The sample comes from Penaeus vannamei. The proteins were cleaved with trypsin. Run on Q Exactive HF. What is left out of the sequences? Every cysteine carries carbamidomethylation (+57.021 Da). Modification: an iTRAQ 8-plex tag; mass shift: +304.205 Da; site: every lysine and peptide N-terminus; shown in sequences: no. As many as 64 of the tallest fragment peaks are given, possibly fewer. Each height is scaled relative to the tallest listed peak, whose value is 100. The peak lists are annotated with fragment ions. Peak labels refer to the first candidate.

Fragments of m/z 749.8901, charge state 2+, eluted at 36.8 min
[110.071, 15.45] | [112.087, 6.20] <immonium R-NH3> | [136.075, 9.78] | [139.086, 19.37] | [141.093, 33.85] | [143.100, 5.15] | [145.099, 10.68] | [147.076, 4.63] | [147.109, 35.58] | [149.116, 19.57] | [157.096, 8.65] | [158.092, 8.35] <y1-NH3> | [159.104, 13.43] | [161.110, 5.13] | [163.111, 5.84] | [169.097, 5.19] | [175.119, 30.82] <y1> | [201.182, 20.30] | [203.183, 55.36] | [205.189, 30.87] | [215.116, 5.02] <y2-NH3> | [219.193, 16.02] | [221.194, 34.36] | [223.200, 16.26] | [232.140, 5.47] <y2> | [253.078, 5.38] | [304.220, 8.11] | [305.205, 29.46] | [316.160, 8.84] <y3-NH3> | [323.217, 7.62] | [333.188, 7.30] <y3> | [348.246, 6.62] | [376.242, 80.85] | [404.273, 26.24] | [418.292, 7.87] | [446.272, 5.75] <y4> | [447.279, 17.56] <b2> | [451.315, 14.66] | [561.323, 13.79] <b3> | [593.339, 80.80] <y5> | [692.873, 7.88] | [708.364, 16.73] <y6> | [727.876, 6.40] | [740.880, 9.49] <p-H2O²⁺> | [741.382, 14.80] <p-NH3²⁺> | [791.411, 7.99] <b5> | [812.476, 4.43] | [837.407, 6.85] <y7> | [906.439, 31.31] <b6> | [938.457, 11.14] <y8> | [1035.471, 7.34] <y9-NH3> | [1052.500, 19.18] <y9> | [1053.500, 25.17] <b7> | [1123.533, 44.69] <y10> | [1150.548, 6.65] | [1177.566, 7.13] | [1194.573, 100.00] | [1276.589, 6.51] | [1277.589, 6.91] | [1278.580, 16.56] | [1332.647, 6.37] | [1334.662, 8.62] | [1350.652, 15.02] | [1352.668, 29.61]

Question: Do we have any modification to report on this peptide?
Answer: No, none.

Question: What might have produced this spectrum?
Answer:
1. AANTEDFLTGR, firm

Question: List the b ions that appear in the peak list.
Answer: b2, b3, b5, b6 and b7.

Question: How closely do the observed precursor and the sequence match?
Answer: The error is -4.9 ppm relative to the theoretical m/z of 749.8938.